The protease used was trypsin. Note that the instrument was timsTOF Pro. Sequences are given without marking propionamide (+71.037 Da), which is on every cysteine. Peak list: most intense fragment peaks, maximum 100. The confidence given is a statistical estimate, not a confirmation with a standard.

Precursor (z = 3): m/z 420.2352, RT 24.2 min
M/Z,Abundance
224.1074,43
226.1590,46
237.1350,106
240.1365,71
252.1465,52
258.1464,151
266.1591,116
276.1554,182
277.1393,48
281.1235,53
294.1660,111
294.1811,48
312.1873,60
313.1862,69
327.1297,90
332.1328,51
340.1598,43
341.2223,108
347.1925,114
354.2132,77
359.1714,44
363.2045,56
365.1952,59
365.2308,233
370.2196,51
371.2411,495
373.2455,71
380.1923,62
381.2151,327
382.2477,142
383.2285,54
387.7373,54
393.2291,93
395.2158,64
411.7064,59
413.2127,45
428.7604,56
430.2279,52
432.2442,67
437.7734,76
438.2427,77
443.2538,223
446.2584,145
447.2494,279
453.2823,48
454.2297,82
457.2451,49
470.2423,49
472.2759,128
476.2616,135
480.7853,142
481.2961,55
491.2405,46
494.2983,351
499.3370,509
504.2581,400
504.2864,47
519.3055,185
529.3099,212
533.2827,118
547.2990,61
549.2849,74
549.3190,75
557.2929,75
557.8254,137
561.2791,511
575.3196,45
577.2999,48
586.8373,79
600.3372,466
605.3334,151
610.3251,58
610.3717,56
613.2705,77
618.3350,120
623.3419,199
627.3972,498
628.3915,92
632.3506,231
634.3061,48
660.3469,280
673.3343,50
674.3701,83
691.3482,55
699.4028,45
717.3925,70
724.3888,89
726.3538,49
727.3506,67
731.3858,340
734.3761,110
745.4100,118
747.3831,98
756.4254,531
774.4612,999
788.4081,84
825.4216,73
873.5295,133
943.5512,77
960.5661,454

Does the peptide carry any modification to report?
The answer is no.

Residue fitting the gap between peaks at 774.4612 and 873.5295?
The match is valine (V): gap 99.0683, residue mass 99.0684.

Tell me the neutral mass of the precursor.
Result 1257.684 Da; calc: (m/z − 1.00728) × 3.

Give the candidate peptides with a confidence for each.
* SGGPSVFQKPVR (prob. 0.99)

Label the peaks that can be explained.
774.4612 = y(6); 499.3370 = y(4); 627.3972 = y(5); 371.2411 = y(3); 960.5661 = y(8); 529.3099 = y(9)^2; 480.7853 = y(8)^2; 557.8254 = y(10)^2; 873.5295 = y(7); 472.2759 = y(8)-NH3^2; 354.2132 = y(3)-NH3; 943.5512 = y(8)-NH3; 549.3190 = y(10)-NH3^2; 428.7604 = y(7)-NH3^2; 610.3717 = y(5)-NH3; 387.7373 = y(6)^2; 281.1235 = b(4)-H2O; 453.2823 = QKPV internal

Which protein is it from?
Serine/threonine-protein kinase BRSK1 (BRSK1, Q8TDC3), residues 651 to 662.